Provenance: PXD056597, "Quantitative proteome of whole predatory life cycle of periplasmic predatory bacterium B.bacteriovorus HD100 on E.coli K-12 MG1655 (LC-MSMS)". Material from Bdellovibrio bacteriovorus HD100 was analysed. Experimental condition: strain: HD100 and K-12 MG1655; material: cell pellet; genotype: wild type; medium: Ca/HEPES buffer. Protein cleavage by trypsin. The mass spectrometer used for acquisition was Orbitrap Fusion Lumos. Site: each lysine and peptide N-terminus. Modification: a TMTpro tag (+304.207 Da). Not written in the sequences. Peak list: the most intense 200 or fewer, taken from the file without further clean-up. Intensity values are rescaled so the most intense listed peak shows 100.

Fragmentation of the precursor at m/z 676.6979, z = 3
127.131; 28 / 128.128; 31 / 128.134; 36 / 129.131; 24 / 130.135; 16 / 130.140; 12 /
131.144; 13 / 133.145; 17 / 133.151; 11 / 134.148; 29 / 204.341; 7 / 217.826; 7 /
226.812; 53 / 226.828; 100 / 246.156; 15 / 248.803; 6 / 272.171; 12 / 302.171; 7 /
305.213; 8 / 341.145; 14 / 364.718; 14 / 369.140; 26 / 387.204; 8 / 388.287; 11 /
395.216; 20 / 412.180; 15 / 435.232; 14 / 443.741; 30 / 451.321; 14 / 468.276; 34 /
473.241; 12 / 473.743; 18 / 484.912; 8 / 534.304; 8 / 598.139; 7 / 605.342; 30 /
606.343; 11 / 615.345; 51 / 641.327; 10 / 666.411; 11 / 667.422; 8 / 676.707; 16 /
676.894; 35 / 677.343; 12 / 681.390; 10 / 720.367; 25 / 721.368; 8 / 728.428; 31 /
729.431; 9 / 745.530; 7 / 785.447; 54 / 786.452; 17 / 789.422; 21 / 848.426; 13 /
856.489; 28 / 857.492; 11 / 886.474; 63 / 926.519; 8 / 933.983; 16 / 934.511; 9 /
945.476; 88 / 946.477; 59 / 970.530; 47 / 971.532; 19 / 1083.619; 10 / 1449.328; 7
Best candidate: YFLGANLPQDAVYPR 99%
Modified residues: only the fixed ones | Molecular formula: C89[13C]7H143N21[15N]2O25 | Intensity explained: 59% | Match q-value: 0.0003 | From protein: DUF1254 domain-containing protein (Bd0996, Q6MP68) | Position in protein: 346-360 | Organism: Bdellovibrio bacteriovorus | Order not fixed by the main ion series: P14-R15
Peaks accounted for: 272.171 -> y2, 435.232 -> y3, 534.304 -> y4, 605.342 -> y5, 720.367 -> y6, 848.426 -> y7, 945.476 -> y8, 473.241 -> y8²⁺, 468.276 -> b1, 615.345 -> b2, 728.428 -> b3, 785.447 -> b4, 856.489 -> b5, 970.530 -> b6, 1083.619 -> b7, 341.145 -> internal PQD, 412.180 -> internal PQDA, 305.213 -> intact tag, 127.131 -> reporter ion, 128.128 -> reporter ion, 128.134 -> reporter ion, 129.131 -> reporter ion, 130.135 -> reporter ion, 130.140 -> reporter ion, 131.144 -> reporter ion, 133.145 -> reporter ion, 133.151 -> reporter ion, 134.148 -> reporter ion, 606.343 -> y5 13C, 721.368 -> y6 13C, 729.431 -> b3 13C, 786.452 -> b4 13C, 857.492 -> b5 13C, 946.477 -> y8 13C, 971.532 -> b6 13C